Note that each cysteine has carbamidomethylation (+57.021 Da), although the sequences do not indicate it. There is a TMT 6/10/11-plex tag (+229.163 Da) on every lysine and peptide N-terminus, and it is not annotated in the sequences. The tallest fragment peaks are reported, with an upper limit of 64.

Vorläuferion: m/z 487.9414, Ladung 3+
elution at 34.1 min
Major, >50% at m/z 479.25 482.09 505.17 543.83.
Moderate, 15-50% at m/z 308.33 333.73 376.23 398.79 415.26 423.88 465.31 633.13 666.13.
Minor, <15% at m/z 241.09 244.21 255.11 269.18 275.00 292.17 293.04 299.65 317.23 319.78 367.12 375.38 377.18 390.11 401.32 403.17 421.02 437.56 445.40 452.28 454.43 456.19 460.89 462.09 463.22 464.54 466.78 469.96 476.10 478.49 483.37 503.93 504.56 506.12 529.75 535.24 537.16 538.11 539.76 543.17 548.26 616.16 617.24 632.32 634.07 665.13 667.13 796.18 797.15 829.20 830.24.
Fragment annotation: y1 = 376.23; y2 = 505.17; y3 = 633.13; y3^2 = 317.23; y4 = 796.18; y4^2 = 398.79; b3 = 537.16; b4 = 666.13; b4^2 = 333.73; b5 = 829.20; b5^2 = 415.26; b6^2 = 479.25; b7^2 = 543.83; y3-NH3 = 616.16; precursor-H2O^3 = 482.09; y1 iso1 = 377.18; y2 iso1 = 506.12; b3 iso1 = 538.11; y3-NH3 iso1 = 617.24; y3 iso1 = 634.07; b4 iso1 = 667.13; y4 iso1 = 797.15; b5 iso1 = 830.24
Likeliest peptide: HGIEYQEK
Certainty: near certain, 99%
PTMs: only the fixed ones | Theoretical neutral mass: 1460.8029 Da | Precursor error: -0.4 ppm | Cleavages seen: 5 of 7 | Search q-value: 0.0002 | Source protein: Acyl-CoA 6-desaturase (Fads2, Q9Z0R9) | Position in protein: 410-417 | Observed mass: 1460.802 Da | Residues the ladder does not order: H1-I3

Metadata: Taxon: Mus musculus. Digested with trypsin. Fragmentation | CID. Fragments were measured at unit resolution, so match them within 0.5 m/z.